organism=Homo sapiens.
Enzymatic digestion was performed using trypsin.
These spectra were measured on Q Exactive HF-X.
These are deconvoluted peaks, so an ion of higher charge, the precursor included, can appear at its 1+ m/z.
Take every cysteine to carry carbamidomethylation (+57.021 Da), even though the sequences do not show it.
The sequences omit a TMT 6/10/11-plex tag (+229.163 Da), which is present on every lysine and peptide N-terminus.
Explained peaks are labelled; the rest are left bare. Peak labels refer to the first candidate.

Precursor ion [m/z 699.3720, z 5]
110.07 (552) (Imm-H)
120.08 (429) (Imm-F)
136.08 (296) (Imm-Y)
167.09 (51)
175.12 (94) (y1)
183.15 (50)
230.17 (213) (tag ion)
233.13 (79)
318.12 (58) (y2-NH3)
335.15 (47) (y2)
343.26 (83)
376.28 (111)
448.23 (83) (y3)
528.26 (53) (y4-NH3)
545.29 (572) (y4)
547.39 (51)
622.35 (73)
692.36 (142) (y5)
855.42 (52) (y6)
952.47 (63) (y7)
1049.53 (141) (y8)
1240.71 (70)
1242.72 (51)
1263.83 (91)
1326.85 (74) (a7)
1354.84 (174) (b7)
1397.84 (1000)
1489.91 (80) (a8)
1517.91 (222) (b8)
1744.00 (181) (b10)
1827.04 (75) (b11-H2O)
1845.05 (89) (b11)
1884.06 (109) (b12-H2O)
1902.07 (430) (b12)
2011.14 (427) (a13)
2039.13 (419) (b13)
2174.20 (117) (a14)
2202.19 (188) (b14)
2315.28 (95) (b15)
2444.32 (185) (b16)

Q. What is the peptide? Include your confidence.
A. RKPQIICYPETGHYIEPPYFPLCR (99%)

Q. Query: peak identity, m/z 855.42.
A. m/z 855.42 = y6; the last 6 residues (YFPLCR), charge 1+.

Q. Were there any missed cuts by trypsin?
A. 1: after R1.

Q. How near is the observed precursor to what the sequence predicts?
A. Calculated m/z 699.3723 implies an error of -0.5 ppm.